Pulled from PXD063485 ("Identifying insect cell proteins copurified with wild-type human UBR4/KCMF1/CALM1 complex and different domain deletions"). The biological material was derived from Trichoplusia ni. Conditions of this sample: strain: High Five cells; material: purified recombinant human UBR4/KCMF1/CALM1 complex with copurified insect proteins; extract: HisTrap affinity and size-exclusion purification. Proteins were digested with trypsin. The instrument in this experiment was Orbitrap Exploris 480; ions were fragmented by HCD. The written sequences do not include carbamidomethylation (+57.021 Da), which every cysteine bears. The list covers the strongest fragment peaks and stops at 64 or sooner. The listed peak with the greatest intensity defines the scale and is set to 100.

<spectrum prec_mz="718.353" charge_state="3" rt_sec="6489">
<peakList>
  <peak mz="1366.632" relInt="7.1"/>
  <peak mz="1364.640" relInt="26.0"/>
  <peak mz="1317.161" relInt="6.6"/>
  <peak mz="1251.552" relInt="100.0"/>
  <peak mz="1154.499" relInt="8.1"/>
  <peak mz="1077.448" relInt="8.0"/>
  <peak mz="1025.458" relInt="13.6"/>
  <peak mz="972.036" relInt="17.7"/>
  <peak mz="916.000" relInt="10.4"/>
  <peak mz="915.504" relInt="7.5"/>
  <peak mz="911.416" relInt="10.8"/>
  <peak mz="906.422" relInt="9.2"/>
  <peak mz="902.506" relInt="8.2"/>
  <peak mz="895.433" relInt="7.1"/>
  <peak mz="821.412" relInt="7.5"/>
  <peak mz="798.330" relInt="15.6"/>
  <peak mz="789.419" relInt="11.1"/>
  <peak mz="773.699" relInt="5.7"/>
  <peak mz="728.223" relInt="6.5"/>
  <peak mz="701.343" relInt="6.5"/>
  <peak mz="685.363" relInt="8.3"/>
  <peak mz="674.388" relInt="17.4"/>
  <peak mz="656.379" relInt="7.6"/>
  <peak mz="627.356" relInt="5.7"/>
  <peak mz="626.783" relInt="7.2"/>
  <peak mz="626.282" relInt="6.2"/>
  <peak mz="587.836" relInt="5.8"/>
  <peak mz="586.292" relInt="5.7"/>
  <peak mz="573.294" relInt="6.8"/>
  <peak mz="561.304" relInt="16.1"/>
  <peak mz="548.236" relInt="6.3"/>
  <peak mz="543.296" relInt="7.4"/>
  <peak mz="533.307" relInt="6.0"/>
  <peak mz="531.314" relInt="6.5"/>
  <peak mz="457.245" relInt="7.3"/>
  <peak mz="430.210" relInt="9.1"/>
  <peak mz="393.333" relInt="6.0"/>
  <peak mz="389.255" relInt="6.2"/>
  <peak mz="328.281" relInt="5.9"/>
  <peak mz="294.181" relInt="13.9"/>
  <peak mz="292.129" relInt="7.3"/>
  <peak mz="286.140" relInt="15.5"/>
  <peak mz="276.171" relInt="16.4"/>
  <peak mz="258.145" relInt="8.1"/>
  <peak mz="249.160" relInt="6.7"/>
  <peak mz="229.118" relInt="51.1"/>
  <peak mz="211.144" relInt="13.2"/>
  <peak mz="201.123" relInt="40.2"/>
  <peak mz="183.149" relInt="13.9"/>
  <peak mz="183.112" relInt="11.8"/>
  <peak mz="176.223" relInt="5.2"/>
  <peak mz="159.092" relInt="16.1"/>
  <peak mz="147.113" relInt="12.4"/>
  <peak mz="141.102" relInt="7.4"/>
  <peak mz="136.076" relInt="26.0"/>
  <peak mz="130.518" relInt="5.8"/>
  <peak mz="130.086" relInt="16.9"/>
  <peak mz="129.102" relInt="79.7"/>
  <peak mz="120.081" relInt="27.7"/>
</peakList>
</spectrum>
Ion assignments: 147.113 = y1, 294.181 = y2, 457.245 = y3, 586.292 = y4, 798.330 = y6, 911.416 = y7, 1025.458 = y8, 1154.499 = y9, 1251.552 = y10, 626.282 = y10²⁺, 1364.640 = y11, 906.422 = y15²⁺, 229.118 = b2, 789.419 = b7, 902.506 = b8, 129.102 = y1-H2O, 130.086 = y1-NH3, 276.171 = y2-H2O, 201.123 = a2, 183.149 = int(LP-CO), 211.144 = int(LP), 286.140 = int(DLG), 389.255 = int(FKL), 120.081 = imm. F, 136.076 = imm. Y, 626.783 = y10²⁺ isotope
Leading candidate: IDLGDFKLPENLN[-17.0265]DEYFK
Probability: 70%